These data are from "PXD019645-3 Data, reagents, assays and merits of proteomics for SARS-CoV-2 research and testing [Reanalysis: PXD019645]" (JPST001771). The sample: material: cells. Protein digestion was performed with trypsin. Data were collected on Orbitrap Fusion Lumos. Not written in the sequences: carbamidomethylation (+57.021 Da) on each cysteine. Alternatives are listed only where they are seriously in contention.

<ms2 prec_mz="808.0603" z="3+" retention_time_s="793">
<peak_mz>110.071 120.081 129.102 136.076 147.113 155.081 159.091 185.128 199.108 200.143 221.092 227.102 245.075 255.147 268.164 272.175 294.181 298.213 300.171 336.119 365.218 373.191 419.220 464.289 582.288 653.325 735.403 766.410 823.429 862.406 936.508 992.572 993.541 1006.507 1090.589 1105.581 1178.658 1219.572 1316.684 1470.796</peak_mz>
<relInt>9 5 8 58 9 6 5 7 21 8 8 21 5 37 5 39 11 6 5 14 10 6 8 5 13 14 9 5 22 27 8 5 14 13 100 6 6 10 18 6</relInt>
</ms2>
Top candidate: YGDESSNSLPGHSVALCLAVAFK
Conf.: highly likely
Intensity explained: 26%
Cleavages seen: 9 of 22
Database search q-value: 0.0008
Peak assignments:
- 147.113: y1 +K
- 294.181: y2 +F
- 365.218: y3 +A
- 464.289: y4 +V
- 268.164: y5²⁺ +A
- 1178.658: y11
- 735.403: y14²⁺ +PGH
- 221.092: b2 +YG
- 336.119: b3 +D
- 129.102: y1-H2O
- 110.071: immonium H
- 120.081: immonium F
- 136.076: immonium Y